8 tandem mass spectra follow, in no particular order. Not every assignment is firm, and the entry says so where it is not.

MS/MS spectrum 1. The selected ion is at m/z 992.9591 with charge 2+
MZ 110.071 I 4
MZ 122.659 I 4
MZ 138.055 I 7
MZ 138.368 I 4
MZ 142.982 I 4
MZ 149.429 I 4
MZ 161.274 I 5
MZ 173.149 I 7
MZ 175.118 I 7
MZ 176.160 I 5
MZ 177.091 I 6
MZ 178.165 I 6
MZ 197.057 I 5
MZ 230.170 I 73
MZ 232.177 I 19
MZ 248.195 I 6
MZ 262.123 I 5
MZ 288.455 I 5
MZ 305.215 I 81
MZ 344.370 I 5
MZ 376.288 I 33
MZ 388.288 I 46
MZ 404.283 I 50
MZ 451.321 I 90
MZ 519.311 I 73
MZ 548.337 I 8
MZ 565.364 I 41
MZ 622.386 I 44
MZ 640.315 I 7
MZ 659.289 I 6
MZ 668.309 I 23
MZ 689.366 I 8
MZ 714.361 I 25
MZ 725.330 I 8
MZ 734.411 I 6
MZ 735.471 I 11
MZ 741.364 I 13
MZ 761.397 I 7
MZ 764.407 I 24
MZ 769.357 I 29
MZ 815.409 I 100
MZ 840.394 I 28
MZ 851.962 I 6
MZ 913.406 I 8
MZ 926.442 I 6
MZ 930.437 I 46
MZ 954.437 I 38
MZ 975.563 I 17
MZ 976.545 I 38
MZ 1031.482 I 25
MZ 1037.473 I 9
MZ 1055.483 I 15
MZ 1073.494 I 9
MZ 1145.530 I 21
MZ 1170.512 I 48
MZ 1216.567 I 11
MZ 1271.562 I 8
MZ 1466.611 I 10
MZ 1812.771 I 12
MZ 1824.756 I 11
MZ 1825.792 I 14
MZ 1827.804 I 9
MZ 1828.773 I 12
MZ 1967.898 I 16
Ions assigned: y4 (815.409), y1 (451.321), cleaved tag (305.215), b2 (519.311), b1 (404.283), b8 (1170.512), y5 (930.437), y2 (565.364), b6 (954.437), a1 (376.288), b4 (769.357), b5 (840.394), y6 (1031.482), y3 (714.361), b3 (668.309), y7 (1145.530), b7 (1055.483), a4 (741.364), y8 (1216.567), y10 (1466.611), b7-H2O (1037.473), y2-NH3 (548.337), b9 (1271.562), y5-NH3 (913.406), a3 (640.315), a6 (926.442)
Call: [+304.2071]-VDC[+45.9877]TANTN[+0.9840]TC[+45.9877]NK[+304.2071]
Confidence: 90%
Measured neutral mass: 1983.904 Da

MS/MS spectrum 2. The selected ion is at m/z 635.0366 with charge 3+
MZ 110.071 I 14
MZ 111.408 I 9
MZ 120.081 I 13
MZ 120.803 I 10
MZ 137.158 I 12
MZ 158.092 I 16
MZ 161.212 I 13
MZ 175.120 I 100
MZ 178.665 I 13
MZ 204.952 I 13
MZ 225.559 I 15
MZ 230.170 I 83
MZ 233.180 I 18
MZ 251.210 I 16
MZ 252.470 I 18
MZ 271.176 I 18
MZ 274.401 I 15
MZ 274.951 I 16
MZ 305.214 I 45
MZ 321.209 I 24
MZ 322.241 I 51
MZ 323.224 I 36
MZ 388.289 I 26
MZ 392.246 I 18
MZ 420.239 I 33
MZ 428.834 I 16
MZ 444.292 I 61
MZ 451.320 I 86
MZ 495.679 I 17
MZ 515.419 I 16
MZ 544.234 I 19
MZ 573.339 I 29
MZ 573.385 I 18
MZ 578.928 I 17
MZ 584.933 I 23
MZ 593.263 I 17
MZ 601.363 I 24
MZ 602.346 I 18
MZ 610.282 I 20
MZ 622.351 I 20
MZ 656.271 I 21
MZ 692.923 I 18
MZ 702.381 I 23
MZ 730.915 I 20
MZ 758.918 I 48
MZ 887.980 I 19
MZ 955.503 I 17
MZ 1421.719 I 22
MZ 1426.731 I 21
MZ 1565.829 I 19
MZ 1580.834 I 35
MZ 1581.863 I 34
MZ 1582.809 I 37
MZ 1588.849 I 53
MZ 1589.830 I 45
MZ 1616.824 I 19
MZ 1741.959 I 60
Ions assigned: y1 (175.120), y4 (444.292), b7++ (758.918), cleaved tag (305.214), y5 (573.339), b4++ (601.363), y6 (702.381), b2 (622.351), y2-NH3 (271.176), y1-NH3 (158.092), imm. F (120.081)
Call: [TMTpro]-W[Dioxidation]VFK[TMTpro]EEGVLR
Confidence: 90%
Modified residues: a TMTpro tag on the N-terminus, dioxidation on W1 and a TMTpro tag on K4
Backbone bonds with an ion: 6 of 9
Measured neutral mass: 1902.088 Da

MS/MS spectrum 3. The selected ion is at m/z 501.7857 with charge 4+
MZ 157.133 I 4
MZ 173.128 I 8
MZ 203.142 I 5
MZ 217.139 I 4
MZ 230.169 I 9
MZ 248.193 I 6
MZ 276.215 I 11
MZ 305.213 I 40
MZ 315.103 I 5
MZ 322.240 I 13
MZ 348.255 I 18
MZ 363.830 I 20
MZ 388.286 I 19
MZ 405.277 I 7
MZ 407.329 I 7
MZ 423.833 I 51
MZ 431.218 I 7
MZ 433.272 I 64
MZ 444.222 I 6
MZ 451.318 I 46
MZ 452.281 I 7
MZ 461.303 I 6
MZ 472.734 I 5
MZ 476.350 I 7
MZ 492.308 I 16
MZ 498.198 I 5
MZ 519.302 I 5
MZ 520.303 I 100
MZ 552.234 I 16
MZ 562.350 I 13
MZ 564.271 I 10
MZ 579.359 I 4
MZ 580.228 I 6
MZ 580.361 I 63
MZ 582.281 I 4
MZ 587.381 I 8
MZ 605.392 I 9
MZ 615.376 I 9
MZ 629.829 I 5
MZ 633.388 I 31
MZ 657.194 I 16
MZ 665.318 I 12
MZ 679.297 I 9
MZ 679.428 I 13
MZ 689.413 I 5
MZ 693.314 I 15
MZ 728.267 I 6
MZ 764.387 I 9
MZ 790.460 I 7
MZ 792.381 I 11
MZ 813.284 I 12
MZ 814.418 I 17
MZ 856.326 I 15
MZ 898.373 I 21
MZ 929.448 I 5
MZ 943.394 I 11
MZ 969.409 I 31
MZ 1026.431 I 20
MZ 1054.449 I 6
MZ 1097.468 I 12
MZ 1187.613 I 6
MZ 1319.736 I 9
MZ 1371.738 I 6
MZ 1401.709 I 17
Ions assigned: b2 (520.303), b1 (433.272), y2 (580.361), y1 (451.318), cleaved tag (305.213), b3 (633.388), y4-H2O (814.418), a2 (492.308), y2-H2O (562.350), y3 (679.428), b3-H2O (615.376), a3 (605.392), a1 (405.277), y7 (1187.613), y9 (1371.738), y8++ (629.829), y5-NH3 (929.448)
Call: [TMTpro]-QSILAIQNEVEK[TMTpro] plus an aluminium ion in place of three protons (+23.958 Da), site not determined
Confidence: 90%
Measured neutral mass: 2003.114 Da

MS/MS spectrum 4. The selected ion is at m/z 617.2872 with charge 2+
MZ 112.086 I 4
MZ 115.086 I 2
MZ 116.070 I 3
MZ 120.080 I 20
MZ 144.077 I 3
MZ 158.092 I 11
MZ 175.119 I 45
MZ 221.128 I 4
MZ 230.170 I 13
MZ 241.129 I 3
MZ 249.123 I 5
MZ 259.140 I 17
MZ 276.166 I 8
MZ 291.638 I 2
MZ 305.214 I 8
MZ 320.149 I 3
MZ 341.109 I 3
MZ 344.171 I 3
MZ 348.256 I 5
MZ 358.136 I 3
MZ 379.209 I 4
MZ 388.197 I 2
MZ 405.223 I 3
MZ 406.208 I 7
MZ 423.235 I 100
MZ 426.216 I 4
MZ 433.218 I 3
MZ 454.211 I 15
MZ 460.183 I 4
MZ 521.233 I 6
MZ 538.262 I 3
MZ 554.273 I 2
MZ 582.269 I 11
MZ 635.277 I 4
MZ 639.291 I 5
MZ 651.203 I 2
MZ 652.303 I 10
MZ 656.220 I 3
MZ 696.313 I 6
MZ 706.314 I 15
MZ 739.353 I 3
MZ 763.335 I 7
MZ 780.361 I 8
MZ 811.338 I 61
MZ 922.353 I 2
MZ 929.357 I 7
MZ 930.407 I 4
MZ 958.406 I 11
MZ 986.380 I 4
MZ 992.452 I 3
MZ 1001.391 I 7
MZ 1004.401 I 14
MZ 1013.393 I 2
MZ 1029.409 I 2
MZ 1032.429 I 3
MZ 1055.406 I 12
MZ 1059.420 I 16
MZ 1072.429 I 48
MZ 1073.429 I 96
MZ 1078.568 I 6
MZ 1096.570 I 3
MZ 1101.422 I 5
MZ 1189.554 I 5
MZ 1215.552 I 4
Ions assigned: y3 (423.235), b5 (811.338), y1 (175.119), imm. F (120.080), y2-NH3 (259.140), b1 (454.211), b2 (582.269), y1-NH3 (158.092), b6 (958.406), y6 (652.303), y7 (780.361), cleaved tag (305.214), y2 (276.166), y3-NH3 (406.208), y7-NH3 (763.335), b4 (696.313), y4-NH3 (521.233), b3 (639.291), internal FT (249.123), a1 (426.216), a6 (930.407), internal FT-CO (221.128), imm. R-NH3 (112.086), y6-NH3 (635.277), y4 (538.262), internal QGGD (358.136), y3-H2O (405.223), a2 (554.273)
Call: [+304.2071]-C[+45.9877]QGGDFTR
Confidence: 90%
Measured neutral mass: 1232.560 Da

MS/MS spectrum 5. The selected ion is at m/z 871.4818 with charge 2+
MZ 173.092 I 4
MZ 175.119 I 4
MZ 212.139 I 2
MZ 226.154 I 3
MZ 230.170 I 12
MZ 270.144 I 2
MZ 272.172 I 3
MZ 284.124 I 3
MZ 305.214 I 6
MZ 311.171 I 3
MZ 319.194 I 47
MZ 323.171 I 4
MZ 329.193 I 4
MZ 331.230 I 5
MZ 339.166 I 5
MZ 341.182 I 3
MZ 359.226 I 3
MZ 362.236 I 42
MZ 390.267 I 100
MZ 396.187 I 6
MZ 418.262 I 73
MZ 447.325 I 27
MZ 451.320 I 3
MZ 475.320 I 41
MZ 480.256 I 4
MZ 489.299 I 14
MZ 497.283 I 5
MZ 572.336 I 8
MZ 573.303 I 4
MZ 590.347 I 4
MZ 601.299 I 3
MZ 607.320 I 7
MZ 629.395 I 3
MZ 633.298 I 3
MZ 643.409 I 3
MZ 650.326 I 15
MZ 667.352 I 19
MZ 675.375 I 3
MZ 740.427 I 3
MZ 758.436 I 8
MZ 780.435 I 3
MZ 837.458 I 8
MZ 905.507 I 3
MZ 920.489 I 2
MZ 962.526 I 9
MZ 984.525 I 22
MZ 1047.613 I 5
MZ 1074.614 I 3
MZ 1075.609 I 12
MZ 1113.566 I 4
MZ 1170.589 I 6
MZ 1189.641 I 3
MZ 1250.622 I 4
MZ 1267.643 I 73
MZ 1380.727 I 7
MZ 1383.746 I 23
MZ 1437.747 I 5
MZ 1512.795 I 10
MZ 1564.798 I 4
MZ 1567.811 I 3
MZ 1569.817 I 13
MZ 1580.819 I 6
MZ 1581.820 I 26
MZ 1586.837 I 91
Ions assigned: y13 (1267.643), b1 (362.236), b2 (475.320), a2 (447.325), y10 (984.525), y7 (667.352), y7-NH3 (650.326), b8 (1075.609), b7 (962.526), b5 (758.436), y9 (837.458), y14 (1380.727), y12 (1170.589), internal P[Oxidation]GPAG (396.187), cleaved tag (305.214), internal P[Oxidation]GPA (339.166), y5 (497.283), a8 (1047.613), y1 (175.119), y5-NH3 (480.256), y13-NH3 (1250.622), internal PAGP (323.171), y3 (329.193), y11 (1113.566), b6 (905.507), internal PGEFGL (601.299), b5-H2O (740.427), internal PGE (284.124), internal GLP[Oxidation]G (341.182), y8 (780.435), y2 (272.172), b4 (629.395)
Call: [TMTpro]-GLPGEFGLP[Oxidation]GPAGPR
Confidence: 75%
Measured neutral mass: 1740.949 Da

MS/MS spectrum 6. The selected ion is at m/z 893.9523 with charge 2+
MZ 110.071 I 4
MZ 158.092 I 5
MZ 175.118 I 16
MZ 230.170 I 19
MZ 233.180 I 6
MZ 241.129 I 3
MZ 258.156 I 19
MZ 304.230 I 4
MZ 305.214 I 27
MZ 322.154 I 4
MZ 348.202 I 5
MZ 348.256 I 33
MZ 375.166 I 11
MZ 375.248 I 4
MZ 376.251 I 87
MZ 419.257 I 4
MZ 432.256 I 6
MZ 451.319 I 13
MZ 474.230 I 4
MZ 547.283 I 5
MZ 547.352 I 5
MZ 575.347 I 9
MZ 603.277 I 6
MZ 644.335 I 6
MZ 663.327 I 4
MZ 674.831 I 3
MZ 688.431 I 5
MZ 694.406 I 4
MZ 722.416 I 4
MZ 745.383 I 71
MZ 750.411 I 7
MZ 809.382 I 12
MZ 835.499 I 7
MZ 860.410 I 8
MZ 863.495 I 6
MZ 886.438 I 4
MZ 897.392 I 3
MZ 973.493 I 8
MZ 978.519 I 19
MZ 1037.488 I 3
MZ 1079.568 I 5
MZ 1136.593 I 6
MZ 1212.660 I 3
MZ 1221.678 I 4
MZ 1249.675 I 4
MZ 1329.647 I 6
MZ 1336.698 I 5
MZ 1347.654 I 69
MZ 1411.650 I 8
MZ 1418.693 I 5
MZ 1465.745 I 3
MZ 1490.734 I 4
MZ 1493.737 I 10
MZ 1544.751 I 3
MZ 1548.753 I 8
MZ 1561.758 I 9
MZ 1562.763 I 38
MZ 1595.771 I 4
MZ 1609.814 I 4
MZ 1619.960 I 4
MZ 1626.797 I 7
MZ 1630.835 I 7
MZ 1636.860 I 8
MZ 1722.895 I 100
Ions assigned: b1 (376.251), y7-CH4SO (745.383), y12-CH4SO (1347.654), a1 (348.256), cleaved tag (305.214), b6 (978.519), y2-CH4SO (258.156), y1 (175.118), y7 (809.382), internal PSW[Trp->Kynurenin] (375.166), y12 (1411.650), y8-CH4SO (860.410), y9-CH4SO (973.493), a5 (835.499), b4 (750.411), internal PSW[Trp->Kynurenin]ID (603.277), b8 (1136.593), y6-CH4SO (644.335), b5 (863.495), b7 (1079.568), y1-NH3 (158.092), b10 (1336.698), y4-CH4SO (474.230), y2 (322.154), b9 (1249.675), a4 (722.416), a9 (1221.678), y9 (1037.488), b11 (1465.745)
Call: [TMTpro]-APSW[Trp->Kynurenin]IDTGLSEM[Oxidation]R
Confidence: 85%
Modified residues: a TMTpro tag on the N-terminus, oxidation to kynurenine on W4 and oxidation on M12
Backbone bonds with an ion: 10 of 12
Measured neutral mass: 1785.890 Da

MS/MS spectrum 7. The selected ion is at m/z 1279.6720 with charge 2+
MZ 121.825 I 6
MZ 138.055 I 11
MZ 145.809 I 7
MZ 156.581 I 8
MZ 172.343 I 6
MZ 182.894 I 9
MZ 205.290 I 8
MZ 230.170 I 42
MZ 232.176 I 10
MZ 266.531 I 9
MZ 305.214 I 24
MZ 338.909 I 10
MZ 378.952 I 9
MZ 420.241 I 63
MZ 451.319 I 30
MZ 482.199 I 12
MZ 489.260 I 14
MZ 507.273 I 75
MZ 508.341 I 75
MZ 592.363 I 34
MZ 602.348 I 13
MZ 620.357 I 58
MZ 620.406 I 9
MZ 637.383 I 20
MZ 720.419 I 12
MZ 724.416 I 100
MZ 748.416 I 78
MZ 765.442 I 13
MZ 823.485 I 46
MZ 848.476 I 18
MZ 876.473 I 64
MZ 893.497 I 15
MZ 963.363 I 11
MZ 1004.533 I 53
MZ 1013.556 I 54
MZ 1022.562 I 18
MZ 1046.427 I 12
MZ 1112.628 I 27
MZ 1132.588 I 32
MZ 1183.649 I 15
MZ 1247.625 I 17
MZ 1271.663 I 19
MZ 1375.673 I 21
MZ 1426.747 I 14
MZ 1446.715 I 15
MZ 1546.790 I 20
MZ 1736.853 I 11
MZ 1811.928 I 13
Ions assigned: y4 (724.416), b4 (748.416), b2 (507.273), y2 (508.341), b5 (876.473), b1 (420.241), b3 (620.357), y6 (1013.556), b6 (1004.533), y5 (823.485), a3 (592.363), b7 (1132.588), y1 (451.319), y7 (1112.628), cleaved tag (305.214), b9 (1375.673), y3 (637.383), a5 (848.476), b10 (1446.715), b2-H2O (489.260), y10 (1426.747), b3-H2O (602.348), a4 (720.419)
Call: [TMTpro]-DSIQQQQNEAVW[Trp->Kynurenin]VSEGK[TMTpro]
Confidence: 90%
Modified residues: a TMTpro tag on the N-terminus, oxidation to kynurenine on W12 and a TMTpro tag on K17
Backbone bonds with an ion: 15 of 16
Measured neutral mass: 2557.329 Da

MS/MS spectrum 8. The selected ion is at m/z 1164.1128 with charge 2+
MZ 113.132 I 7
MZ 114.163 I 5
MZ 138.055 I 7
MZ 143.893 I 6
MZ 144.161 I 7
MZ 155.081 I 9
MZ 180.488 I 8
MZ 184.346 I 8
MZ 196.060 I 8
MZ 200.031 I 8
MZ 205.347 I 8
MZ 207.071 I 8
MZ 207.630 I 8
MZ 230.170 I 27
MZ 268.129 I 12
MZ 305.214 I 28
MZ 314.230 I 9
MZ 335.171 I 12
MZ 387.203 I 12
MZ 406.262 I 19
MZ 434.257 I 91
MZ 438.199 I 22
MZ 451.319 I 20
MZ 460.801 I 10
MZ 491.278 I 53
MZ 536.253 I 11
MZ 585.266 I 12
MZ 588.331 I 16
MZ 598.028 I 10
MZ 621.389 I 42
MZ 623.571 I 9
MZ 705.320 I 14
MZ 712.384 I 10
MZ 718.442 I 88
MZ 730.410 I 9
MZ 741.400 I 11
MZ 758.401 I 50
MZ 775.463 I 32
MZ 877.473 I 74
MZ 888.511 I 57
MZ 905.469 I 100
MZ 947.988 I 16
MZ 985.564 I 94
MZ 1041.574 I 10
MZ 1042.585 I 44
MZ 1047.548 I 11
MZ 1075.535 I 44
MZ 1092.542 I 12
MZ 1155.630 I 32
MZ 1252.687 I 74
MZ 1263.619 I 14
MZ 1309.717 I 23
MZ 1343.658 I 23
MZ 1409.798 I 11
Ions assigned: b6 (905.469), y7 (985.564), b1 (434.257), y4 (718.442), a6 (877.473), y10 (1252.687), y6 (888.511), b2 (491.278), b5 (758.401), y8 (1042.585), b8 (1075.535), y3 (621.389), y5 (775.463), y9 (1155.630), cleaved tag (305.214), y11 (1309.717), internal P[Oxidation]GPP[Oxidation]G (438.199), y1 (451.319), a1 (406.262), b3 (588.331), internal PP[Oxidation]GFP[Oxidation]G (585.266), internal GPP[Oxidation] (268.129), a8 (1047.548), internal GP (155.081), a5 (730.410)
Call: [TMTpro]-EGPP[Oxidation]GFP[Oxidation]GPP[Oxidation]GPP[Oxidation]GPP[Oxidation]GK[TMTpro]
Confidence: 70%
Measured neutral mass: 2326.211 Da

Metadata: This sample is of Mus musculus origin. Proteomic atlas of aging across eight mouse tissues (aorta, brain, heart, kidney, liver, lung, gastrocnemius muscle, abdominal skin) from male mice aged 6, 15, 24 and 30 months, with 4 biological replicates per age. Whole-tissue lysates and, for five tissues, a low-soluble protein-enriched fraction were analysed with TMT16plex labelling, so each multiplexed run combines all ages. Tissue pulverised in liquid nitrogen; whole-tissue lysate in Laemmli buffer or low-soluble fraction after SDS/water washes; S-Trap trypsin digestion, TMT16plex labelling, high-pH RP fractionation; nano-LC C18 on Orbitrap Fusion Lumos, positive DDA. Digest: trypsin. Instrument of acquisition: Orbitrap Fusion Lumos.